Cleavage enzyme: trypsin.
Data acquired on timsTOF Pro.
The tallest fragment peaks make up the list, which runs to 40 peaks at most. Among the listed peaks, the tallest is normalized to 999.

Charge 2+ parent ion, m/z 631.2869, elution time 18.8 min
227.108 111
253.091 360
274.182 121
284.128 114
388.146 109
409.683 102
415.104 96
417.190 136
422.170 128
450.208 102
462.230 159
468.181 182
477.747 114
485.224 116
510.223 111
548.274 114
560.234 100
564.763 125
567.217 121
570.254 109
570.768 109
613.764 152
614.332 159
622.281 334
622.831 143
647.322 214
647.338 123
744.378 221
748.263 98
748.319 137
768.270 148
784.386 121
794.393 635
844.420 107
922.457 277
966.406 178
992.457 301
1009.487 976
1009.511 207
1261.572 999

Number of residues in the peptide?
10 residues long.

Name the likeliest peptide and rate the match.
DHSQFVNC(+57.02)VR
P(correct): 99%

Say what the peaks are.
[(253.091, "b2"), (274.182, "y2"), (417.190, "y3-NH3"), (462.230, "internal SQFV"), (468.181, "b4"), (564.763, "y9-H2O++"), (622.281, "precursor-H2O++"), (647.322, "y5"), (794.393, "y6"), (922.457, "y7"), (992.457, "y8-NH3"), (1009.487, "y8"), (1261.572, "precursor")]